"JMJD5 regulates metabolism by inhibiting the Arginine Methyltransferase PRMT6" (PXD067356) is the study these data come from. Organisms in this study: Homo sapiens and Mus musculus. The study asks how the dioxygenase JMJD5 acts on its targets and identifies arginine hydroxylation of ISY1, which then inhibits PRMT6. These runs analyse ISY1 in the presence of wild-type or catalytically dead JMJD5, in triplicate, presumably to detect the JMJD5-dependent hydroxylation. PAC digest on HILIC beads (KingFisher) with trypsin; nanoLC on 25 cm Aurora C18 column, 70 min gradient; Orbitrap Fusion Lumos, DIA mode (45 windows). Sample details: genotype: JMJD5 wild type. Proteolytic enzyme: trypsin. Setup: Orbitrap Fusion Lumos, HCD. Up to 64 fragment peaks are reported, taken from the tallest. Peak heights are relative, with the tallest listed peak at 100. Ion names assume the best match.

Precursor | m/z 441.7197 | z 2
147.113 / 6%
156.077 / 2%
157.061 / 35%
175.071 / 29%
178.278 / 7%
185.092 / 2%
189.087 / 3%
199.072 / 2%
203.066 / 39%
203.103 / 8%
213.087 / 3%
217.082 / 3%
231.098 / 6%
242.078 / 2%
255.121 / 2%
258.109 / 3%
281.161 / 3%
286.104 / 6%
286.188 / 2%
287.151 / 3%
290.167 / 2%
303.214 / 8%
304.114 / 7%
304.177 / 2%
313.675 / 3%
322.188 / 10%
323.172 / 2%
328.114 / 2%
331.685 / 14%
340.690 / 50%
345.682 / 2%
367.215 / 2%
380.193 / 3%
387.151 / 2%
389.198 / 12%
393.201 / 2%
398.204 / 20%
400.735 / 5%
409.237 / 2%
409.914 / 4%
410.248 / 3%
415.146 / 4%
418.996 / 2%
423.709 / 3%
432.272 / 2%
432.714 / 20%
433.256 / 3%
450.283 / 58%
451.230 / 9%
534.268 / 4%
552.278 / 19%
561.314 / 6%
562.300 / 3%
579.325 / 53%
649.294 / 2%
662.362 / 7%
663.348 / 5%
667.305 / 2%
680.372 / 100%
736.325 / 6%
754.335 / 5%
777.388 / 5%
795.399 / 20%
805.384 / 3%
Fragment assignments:
147.11 y1
303.21 y2
450.28 y3
579.33 y4
290.17 y4++
680.37 y5
340.69 y5++
795.40 y6
398.20 y6++
203.07 b2
304.11 b3
736.33 b6
286.19 y2-NH3
432.27 y3-H2O
433.26 y3-NH3
561.31 y4-H2O
562.30 y4-NH3
281.16 y4-H2O++
662.36 y5-H2O
663.35 y5-NH3
331.69 y5-H2O++
777.39 y6-H2O
389.20 y6-H2O++
286.10 b3-H2O
415.15 b4-H2O
175.07 a2
432.71 precursor-H2O++
189.09 internal-DT-CO
199.07 internal-DT-H2O
203.10 internal-TE-CO
213.09 internal-TE-H2O
217.08 internal-DT
231.10 internal-TE
304.18 internal-FR
534.27 internal-TEFR
Candidates, best first:
* SDTEFRK	confident
Modifications: none; Error: +0.6 ppm; Explained intensity: 78%; Protein: HAUS augmin-like complex subunit 6 (HAUS6, Q7Z4H7); Neutral mass: 881.425 Da